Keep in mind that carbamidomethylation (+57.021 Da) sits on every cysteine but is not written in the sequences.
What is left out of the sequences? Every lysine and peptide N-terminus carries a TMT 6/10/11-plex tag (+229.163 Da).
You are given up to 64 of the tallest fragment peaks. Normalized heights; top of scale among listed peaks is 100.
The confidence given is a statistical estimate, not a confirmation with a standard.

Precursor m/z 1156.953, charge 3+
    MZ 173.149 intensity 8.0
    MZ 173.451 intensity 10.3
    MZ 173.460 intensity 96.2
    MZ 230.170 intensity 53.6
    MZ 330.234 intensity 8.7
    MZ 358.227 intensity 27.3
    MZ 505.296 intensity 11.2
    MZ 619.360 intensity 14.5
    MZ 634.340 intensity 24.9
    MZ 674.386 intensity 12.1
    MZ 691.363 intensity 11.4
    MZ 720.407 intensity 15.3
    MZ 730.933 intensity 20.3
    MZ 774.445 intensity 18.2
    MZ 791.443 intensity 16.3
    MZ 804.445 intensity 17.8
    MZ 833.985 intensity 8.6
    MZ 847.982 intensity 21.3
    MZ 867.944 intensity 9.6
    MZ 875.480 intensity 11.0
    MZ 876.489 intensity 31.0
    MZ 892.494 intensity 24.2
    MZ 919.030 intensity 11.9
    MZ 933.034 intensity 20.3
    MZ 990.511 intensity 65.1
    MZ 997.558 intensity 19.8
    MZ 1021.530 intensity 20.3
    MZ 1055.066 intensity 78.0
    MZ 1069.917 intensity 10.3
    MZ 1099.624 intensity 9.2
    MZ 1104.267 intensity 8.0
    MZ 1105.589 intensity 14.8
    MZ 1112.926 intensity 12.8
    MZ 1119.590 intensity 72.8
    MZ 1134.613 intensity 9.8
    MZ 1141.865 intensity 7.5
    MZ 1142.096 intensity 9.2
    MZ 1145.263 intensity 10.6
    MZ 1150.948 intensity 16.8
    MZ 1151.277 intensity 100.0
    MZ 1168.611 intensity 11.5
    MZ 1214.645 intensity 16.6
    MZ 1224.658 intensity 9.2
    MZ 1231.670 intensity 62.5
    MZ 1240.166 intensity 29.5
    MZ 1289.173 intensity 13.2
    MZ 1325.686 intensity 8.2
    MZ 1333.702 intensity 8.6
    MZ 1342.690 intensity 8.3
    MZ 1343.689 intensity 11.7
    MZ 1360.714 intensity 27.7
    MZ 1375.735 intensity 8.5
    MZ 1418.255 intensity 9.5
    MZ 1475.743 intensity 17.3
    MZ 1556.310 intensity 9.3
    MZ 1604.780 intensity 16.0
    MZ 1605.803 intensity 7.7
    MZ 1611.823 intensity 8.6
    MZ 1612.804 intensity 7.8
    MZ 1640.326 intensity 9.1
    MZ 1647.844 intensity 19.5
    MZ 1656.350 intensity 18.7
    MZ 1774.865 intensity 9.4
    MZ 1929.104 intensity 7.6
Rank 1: QFEGLADKLSFGLEDEPLETATKEN
Assignment confidence: 99%
Runners-up: n/a
Backbone bonds with an ion: 22 of 24 | Protein match: Erlin-2 (ERLIN2, O94905) | Observed mass: 3467.837 Da | Residues the ladder does not order: K23-N25
Annotation:
    MZ 173.149 intensity 8.0 ion none
    MZ 173.451 intensity 10.3 ion none
    MZ 173.460 intensity 96.2 ion none
    MZ 230.170 intensity 53.6 ion whole tag
    MZ 330.234 intensity 8.7 ion a1
    MZ 358.227 intensity 27.3 ion b1
    MZ 505.296 intensity 11.2 ion b2
    MZ 619.360 intensity 14.5 ion y3
    MZ 634.340 intensity 24.9 ion b3
    MZ 674.386 intensity 12.1 ion b8^2
    MZ 691.363 intensity 11.4 ion b4
    MZ 720.407 intensity 15.3 ion y4
    MZ 730.933 intensity 20.3 ion b9^2
    MZ 774.445 intensity 18.2 ion b10^2
    MZ 791.443 intensity 16.3 ion y5
    MZ 804.445 intensity 17.8 ion b5
    MZ 833.985 intensity 8.6 ion none
    MZ 847.982 intensity 21.3 ion b11^2
    MZ 867.944 intensity 9.6 ion none
    MZ 875.480 intensity 11.0 ion b6
    MZ 876.489 intensity 31.0 ion b12^2
    MZ 892.494 intensity 24.2 ion y6
    MZ 919.030 intensity 11.9 ion none
    MZ 933.034 intensity 20.3 ion b13^2
    MZ 990.511 intensity 65.1 ion b7
    MZ 997.558 intensity 19.8 ion b14^2
    MZ 1021.530 intensity 20.3 ion y7
    MZ 1055.066 intensity 78.0 ion b15^2
    MZ 1069.917 intensity 10.3 ion none
    MZ 1099.624 intensity 9.2 ion none
    MZ 1104.267 intensity 8.0 ion none
    MZ 1105.589 intensity 14.8 ion none
    MZ 1112.926 intensity 12.8 ion none
    MZ 1119.590 intensity 72.8 ion b16^2
    MZ 1134.613 intensity 9.8 ion y8
    MZ 1141.865 intensity 7.5 ion none
    MZ 1142.096 intensity 9.2 ion none
    MZ 1145.263 intensity 10.6 ion none
    MZ 1150.948 intensity 16.8 ion precursor-H2O^3
    MZ 1151.277 intensity 100.0 ion precursor-NH3^3
    MZ 1168.611 intensity 11.5 ion none
    MZ 1214.645 intensity 16.6 ion y9-NH3
    MZ 1224.658 intensity 9.2 ion b18^2
    MZ 1231.670 intensity 62.5 ion y9
    MZ 1240.166 intensity 29.5 ion y18^2
    MZ 1289.173 intensity 13.2 ion b19^2
    MZ 1325.686 intensity 8.2 ion none
    MZ 1333.702 intensity 8.6 ion none
    MZ 1342.690 intensity 8.3 ion y10-H2O
    MZ 1343.689 intensity 11.7 ion y10-NH3
    MZ 1360.714 intensity 27.7 ion y10
    MZ 1375.735 intensity 8.5 ion none
    MZ 1418.255 intensity 9.5 ion y22^2
    MZ 1475.743 intensity 17.3 ion y11
    MZ 1556.310 intensity 9.3 ion y24^2
    MZ 1604.780 intensity 16.0 ion y12
    MZ 1605.803 intensity 7.7 ion none
    MZ 1611.823 intensity 8.6 ion none
    MZ 1612.804 intensity 7.8 ion none
    MZ 1640.326 intensity 9.1 ion none
    MZ 1647.844 intensity 19.5 ion none
    MZ 1656.350 intensity 18.7 ion none
    MZ 1774.865 intensity 9.4 ion none
    MZ 1929.104 intensity 7.6 ion none

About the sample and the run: This sample is of Homo sapiens origin. The sample: material: sperm from semen; clinical group: normal. Digestion protease: trypsin. Instrument: Orbitrap Fusion (fragmentation by HCD).